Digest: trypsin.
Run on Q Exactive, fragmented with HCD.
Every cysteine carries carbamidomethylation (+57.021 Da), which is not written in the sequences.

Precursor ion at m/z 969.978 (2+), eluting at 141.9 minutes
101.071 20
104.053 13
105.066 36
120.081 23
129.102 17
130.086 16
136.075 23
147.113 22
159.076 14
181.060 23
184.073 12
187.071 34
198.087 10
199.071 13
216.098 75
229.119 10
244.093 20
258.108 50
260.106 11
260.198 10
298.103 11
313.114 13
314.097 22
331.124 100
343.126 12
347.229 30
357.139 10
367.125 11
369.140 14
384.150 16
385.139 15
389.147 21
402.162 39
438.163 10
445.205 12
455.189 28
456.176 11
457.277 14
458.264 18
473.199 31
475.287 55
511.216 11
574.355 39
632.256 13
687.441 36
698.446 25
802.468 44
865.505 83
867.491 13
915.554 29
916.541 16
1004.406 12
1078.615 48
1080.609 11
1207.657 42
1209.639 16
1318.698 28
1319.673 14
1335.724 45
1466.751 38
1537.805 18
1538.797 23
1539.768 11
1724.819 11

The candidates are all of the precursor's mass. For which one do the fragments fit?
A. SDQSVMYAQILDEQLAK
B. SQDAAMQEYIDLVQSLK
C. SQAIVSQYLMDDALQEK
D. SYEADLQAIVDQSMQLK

Answer: B
Matched ions (b and y): 2 for A, 17 for B, 2 for C and 2 for D.

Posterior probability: 0.99
Marked peaks:
mz,ion
101.071,imm(Q)
104.053,imm(M)
129.102,y_1-18
130.086,y_1-17
136.075,imm(Y)
147.113,y_1
159.076,internal DA-28
187.071,internal DA
198.087,b_2-18
199.071,b_2-17
216.098,b_2
229.119,internal ID
244.093,internal QD
258.108,internal QE
260.106,internal MQ
260.198,y_2
313.114,b_3-18
314.097,b_3-17
331.124,b_3
347.229,y_3
384.150,b_4-18
385.139,b_4-17
389.147,internal MQE
402.162,b_4
445.205,a_5
455.189,b_5-18
456.176,b_5-17
457.277,y_4-18
458.264,y_4-17
473.199,b_5
475.287,y_4
574.355,y_5
687.441,y_6
802.468,y_7
915.554,y_8
1078.615,y_9
1207.657,y_10
1318.698,y_11-17
1335.724,y_11
1466.751,y_12
1537.805,y_13
1538.797,y_13 iso1